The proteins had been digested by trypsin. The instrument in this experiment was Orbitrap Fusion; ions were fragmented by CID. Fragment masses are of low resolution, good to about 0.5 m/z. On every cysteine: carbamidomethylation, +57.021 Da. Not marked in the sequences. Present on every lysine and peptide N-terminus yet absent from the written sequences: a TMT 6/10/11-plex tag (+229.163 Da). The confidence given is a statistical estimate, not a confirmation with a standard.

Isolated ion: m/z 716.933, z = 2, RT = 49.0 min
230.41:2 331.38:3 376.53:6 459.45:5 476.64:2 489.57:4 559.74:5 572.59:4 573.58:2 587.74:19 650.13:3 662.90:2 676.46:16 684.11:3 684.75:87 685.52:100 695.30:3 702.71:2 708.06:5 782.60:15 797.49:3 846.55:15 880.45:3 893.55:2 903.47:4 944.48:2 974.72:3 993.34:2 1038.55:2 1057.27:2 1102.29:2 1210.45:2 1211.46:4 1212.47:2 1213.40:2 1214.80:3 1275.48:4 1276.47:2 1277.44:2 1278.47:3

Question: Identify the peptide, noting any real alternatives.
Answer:
1. TQQPLM[+15.9949]LK	0.99

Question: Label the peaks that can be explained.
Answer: 684.75 is b4, 587.74 is b3, 846.55 is y5, 376.53 is y1, 708.06 is parent-H2O²⁺, 459.45 is b2, 489.57 is y2, 797.49 is b5, 331.38 is b1, 974.72 is y6, 944.48 is b6

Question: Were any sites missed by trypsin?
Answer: No site was missed.

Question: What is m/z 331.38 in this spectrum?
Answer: m/z 331.38 corresponds to b1, i.e. the first residue (T), charge 1+.

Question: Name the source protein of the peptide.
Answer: Tubulin-specific chaperone E (TBCE, Q15813), residues 435 to 442.